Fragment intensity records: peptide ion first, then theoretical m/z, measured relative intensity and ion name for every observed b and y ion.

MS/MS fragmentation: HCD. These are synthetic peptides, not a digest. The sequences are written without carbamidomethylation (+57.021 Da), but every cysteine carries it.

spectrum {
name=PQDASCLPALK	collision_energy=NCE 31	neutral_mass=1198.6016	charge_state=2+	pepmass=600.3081
147.113 58 "y(1)"
226.119 67 "b(2)"
260.197 34 "y(2)"
271.189 6 "y(5)++"
331.234 5 "y(3)"
341.146 44 "b(3)"
394.720 4 "y(7)++"
412.183 4 "b(4)"
428.287 100 "y(4)"
499.215 8 "b(5)"
541.371 13 "y(5)"
551.782 4 "y(10)++"
659.245 5 "b(6)"
701.401 9 "y(6)"
772.329 2 "b(7)"
788.433 18 "y(7)"
859.471 20 "y(8)"
940.419 11 "b(9)"
974.498 71 "y(9)"
1102.556 10 "y(10)"
}

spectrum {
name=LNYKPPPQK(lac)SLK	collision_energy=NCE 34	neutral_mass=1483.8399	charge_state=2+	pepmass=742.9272
147.113 3 "y(1)"
228.134 42 "b(2)"
260.197 2 "y(2)"
347.229 2 "y(3)"
357.203 1 "b(6)++"
386.732 1 "y(6)++"
391.198 8 "b(3)"
435.258 3 "y(7)++"
483.785 10 "y(8)++"
519.293 1 "b(4)"
547.345 3 "y(4)"
547.832 3 "y(9)++"
569.816 1 "b(9)++"
616.345 3 "b(5)"
629.364 1 "y(10)++"
675.404 1 "y(5)"
686.385 1 "y(11)++"
772.456 16 "y(6)"
869.509 30 "y(7)"
938.509 1 "b(8)"
966.562 100 "y(8)"
1094.657 5 "y(9)"
1138.625 1 "b(9)"
1225.658 1 "b(10)"
1257.720 2 "y(10)"
1338.742 1 "b(11)"
}

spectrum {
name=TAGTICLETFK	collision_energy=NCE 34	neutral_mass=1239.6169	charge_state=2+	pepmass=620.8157
147.113 14 "y(1)"
173.092 69 "b(2)"
230.114 26 "b(3)"
294.181 15 "y(2)"
331.161 13 "b(4)"
395.229 35 "y(3)"
399.197 3 "y(6)++"
444.245 2 "b(5)"
455.739 3 "y(7)++"
506.263 8 "y(8)++"
524.271 24 "y(4)"
637.356 28 "y(5)"
797.386 100 "y(6)"
910.470 48 "y(7)"
1011.518 16 "y(8)"
1068.539 87 "y(9)"
1139.577 8 "y(10)"
}

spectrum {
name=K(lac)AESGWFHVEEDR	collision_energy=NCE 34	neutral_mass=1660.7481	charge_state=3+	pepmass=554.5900
175.119 59 "y(1)"
272.160 32 "b(2)"
290.146 39 "y(2)"
392.683 41 "y(6)++"
401.203 17 "b(3)"
419.188 16 "y(3)"
466.217 23 "y(7)++"
548.231 56 "y(4)"
559.257 9 "y(8)++"
587.767 21 "y(9)++"
631.283 34 "y(10)++"
647.299 83 "y(5)"
686.812 25 "b(11)++"
695.805 24 "y(11)++"
731.323 28 "y(12)++"
731.336 28 "b(6)"
784.358 100 "y(6)"
878.404 4 "b(7)"
931.427 66 "y(7)"
1117.506 8 "y(8)"
1174.528 9 "y(9)"
1261.560 12 "y(10)"
}